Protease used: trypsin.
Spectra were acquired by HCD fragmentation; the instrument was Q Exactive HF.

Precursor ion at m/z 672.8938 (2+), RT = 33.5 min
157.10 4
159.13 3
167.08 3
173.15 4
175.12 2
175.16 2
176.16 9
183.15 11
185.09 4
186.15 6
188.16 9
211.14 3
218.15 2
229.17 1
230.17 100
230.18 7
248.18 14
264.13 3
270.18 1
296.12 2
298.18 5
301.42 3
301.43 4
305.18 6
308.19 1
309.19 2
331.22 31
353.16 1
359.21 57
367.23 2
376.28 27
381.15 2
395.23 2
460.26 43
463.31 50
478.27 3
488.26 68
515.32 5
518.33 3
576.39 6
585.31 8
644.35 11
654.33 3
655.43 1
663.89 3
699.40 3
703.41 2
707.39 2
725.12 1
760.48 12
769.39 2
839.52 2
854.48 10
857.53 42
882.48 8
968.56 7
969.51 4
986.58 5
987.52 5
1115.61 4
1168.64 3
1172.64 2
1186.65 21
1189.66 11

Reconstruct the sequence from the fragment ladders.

The uncharged mass of the precursor at m/z 672.8938 (2+) is 1343.773 Da.

Reading the y ions from the C-terminus, with water plus a proton (19.018) as the start:
y1 376.28: +357.26 = K(+229.16)
y2 463.31: +87.03 = S
y3 576.39: +113.08 = L/I
y5 760.48: +184.09 = a mass that would fit P + S
y6 857.53: +97.05 = P
y7 986.58: +129.05 = E
Last y ion to whole peptide (MH+): 358.20 = E with the terminal +229.16

Reading from the N-terminal end, the b series starts at a proton (1.007):
b1 359.21: +358.20 = E with the terminal +229.16
b2 488.26: +129.05 = E
b3 585.31: +97.05 = P
b5 769.39: +184.08 = a mass that would fit P + S
b6 882.48: +113.09 = L/I
b7 969.51: +87.03 = S
Final b -> MH+ less water: 357.26 = K(+229.16)

Together the steps give [TMT6plex]-EEP{184.08}LSK[TMT6plex], with each open stretch written as its mass. Any L could be I.

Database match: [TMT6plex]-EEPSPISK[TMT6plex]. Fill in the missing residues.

SP accounts for the 184.08 gap (calc. 184.085).
Total: 1343.770 Da calculated, 1343.773 Da from the precursor.

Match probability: 0.99
Peak identities: 376.28 (y1); 463.31 (y2); 576.39 (y3); 760.48 (y5); 857.53 (y6); 986.58 (y7); 359.21 (b1); 488.26 (b2); 585.31 (b3); 769.39 (b5); 882.48 (b6); 969.51 (b7); 655.43 (y4-18); 839.52 (y6-18); 968.56 (y7-18); 654.33 (b4-18); 331.22 (a1); 460.26 (a2); 854.48 (a6); 663.89 (precursor-18(2+)); 157.10 (int. PS-28); 167.08 (int. PS-18); 183.15 (int. PI-28); 185.09 (int. PS); 211.14 (int. PI); 298.18 (int. SPI); 395.23 (int. PSPI); 230.17 (cleaved tag)